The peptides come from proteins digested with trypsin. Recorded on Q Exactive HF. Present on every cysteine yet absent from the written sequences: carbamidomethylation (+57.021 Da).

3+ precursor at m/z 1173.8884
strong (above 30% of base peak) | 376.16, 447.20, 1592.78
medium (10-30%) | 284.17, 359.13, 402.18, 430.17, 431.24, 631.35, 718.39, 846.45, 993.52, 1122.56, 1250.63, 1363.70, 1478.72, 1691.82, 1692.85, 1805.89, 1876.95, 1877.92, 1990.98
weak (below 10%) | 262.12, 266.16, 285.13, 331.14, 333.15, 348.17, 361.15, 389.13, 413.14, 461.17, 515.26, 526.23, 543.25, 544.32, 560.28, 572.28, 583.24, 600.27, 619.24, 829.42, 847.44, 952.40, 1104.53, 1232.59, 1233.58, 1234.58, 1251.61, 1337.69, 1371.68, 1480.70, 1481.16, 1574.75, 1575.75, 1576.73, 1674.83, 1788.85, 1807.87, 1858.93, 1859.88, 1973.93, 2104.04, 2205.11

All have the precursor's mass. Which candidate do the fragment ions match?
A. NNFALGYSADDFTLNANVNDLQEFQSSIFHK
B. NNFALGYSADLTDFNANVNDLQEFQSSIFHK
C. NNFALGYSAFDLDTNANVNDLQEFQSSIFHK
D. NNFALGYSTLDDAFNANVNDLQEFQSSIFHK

Candidate A.

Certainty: high
Fragment annotation: NF internal = 262.12, y2-18 = 266.16, y2 = 284.17, NFA internal = 333.15, a3 = 348.17, b3-17 = 359.13, b3 = 376.16, SADD internal = 389.13, b4-17 = 430.17, y3 = 431.24, b4 = 447.20, b5-17 = 543.25, y4 = 544.32, b5 = 560.28, b6-17 = 600.27, y5 = 631.35, y6 = 718.39, y7-17 = 829.42, y7 = 846.45, y8 = 993.52, y9-18 = 1104.53, y9 = 1122.56, y10-18 = 1232.59, y10-17 = 1233.58, y10-17 M+1 = 1234.58, y10 = 1250.63, y11 = 1363.70, y12 = 1478.72, y26^2 = 1480.70, y13-18 = 1574.75, y13-17 = 1575.75, y13 = 1592.78, y14-17 = 1674.83, y14 = 1691.82, y15-17 = 1788.85, y15 = 1805.89, y16-18 = 1858.93, y16-17 = 1859.88, y16 = 1876.95, y17-17 = 1973.93, y17 = 1990.98, y18 = 2104.04, y19 = 2205.11